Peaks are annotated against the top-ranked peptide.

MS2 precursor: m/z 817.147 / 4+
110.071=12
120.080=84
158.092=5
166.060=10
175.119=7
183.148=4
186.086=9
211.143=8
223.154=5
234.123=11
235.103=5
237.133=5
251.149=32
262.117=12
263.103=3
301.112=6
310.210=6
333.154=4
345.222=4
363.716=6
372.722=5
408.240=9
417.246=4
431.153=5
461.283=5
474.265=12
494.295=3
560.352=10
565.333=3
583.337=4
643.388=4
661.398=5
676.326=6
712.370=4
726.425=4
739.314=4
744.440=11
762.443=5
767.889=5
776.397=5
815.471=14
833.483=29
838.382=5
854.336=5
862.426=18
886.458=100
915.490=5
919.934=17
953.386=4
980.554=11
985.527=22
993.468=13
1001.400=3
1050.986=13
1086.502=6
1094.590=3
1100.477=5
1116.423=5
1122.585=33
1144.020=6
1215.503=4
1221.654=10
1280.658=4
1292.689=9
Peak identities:
ion	m/z
immonium H	110.071
immonium F	120.080
y1-NH3+	158.092
y1+	175.119
internal-PL-CO	183.148
internal-NA	186.086
internal-PL	211.143
a2+	223.154
internal-FN-CO	234.123
internal-VH	237.133
b2+	251.149
internal-FN	262.117
internal-DF	263.103
internal-NAD	301.112
internal-PLV	310.210
internal-AFN	333.154
y3+	345.222
b7-H2O++	372.722
b8-H2O++	408.240
b8++	417.246
b4+	461.283
y4+	474.265
b5+	560.352
b6-H2O+	643.388
b6+	661.398
y6+	676.326
y13++	712.370
b7-H2O+	744.440
b7+	762.443
y14-NH3++	767.889
y14++	776.397
b8-H2O+	815.471
b8+	833.483
y16++	862.426
y8+	886.458
y17++	919.934
b9+	980.554
y9+	985.527
y18++	993.468
y19++	1050.986
y20++	1086.502
b10+	1094.590
y10+	1122.585
y11+	1221.654
b12+	1280.658
y12+	1292.689
Putative peptide: LHPLVTTAFNADFDGDQMAVHVPISDEAVR
Reliability: confident, 99%
PTMs: none; Molecular formula: C144H221N39O46S; Bond coverage: 23 of 29; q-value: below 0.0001; Observed mass: 3264.559 Da; Order not shown by the fragments: L1-H2, P3-L4, G15-D16, P23-I24, S25-D26, A28-V29

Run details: The protease here was trypsin. Run on Orbitrap Exploris 480, fragmented with HCD.